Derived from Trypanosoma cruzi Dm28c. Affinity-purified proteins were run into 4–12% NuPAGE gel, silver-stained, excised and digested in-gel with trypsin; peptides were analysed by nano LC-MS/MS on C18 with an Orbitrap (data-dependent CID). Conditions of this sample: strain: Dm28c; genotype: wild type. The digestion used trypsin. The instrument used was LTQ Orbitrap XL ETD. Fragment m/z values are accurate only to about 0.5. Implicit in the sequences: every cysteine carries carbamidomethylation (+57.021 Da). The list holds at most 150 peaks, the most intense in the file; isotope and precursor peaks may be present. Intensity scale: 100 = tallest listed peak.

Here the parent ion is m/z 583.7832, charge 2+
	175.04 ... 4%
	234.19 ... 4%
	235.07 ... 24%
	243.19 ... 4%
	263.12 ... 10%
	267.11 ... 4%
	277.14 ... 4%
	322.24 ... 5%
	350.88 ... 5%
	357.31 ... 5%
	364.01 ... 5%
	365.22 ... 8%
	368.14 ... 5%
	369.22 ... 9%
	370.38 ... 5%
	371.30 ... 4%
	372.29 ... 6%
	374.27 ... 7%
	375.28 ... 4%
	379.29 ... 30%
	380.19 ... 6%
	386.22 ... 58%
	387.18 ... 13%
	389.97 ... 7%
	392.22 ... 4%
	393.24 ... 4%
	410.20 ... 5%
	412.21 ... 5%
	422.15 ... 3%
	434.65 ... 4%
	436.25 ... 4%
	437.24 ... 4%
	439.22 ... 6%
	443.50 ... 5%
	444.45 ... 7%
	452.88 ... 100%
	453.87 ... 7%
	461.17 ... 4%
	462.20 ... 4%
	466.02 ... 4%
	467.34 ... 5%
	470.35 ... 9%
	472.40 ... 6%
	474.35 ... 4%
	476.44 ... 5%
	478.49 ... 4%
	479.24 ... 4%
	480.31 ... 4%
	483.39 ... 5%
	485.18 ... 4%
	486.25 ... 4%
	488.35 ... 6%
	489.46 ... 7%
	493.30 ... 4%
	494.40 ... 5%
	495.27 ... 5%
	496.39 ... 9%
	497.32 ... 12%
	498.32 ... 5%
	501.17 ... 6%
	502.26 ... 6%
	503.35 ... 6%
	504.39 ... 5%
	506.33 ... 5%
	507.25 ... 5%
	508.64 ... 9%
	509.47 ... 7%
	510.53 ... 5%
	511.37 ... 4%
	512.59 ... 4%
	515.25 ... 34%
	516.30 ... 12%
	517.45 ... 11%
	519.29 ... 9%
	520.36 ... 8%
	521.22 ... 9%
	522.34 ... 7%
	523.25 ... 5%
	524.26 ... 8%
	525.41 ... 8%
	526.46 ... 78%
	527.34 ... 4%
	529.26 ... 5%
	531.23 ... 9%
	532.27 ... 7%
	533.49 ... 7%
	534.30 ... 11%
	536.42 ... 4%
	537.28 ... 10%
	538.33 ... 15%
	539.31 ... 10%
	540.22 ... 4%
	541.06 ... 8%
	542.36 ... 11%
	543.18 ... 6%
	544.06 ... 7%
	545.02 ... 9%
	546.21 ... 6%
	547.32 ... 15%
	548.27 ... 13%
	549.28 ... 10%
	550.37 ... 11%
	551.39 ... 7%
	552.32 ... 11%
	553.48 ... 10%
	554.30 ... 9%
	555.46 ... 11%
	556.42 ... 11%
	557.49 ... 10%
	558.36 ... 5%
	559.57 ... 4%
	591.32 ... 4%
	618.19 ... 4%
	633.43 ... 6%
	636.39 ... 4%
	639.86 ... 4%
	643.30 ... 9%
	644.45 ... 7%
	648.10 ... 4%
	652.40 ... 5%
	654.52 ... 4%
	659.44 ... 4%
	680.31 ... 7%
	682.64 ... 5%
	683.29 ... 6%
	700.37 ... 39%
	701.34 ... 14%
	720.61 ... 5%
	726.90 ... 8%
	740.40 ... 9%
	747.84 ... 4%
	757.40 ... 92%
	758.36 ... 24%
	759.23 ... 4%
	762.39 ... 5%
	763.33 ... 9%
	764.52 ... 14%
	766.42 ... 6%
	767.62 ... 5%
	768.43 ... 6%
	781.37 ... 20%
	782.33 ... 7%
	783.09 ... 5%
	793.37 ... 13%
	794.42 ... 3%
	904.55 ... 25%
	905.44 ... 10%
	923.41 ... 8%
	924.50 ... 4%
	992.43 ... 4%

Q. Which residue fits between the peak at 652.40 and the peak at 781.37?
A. Between the peaks lies a gap of 128.97, matching glutamate (E), for which the residue mass is 129.04.

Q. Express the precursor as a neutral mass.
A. (m/z − 1.00728) × 2 = 1165.552 Da.

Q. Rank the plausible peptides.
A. DFFGGKEPNR
Estimated confidence: 99%

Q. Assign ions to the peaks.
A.
ion	m/z
y8^2	452.88
y7	757.40
y9^2	526.46
y3	386.22
y6	700.37
y4	515.25
y7^2	379.29
y8	904.55
a2	235.07
y7 iso1	758.36
b7	781.37
y6 iso1	701.34
y3 iso1	387.18
y4 iso1	516.30
b2	263.12
y8 iso1	905.44
y5	643.30
b7-H2O	763.33
y7-NH3	740.40
y3-NH3	369.22
b5	524.26
b7 iso1	782.33
a4	439.22
b6	652.40
b3	410.20
y1	175.04
b9	992.43
b3-H2O	392.22

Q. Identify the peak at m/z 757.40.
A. The peak at m/z 757.40 is y7: the last 7 residues (GGKEPNR), charge 1+.

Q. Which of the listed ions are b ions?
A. b2, b3, b5, b6, b7 and b9.

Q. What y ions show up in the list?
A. y1, y3, y4, y5, y6, y7, y8 and y9.

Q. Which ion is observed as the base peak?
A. m/z 452.88 is labelled y8^2, which refers to the last 8 residues (FGGKEPNR), charge 2+.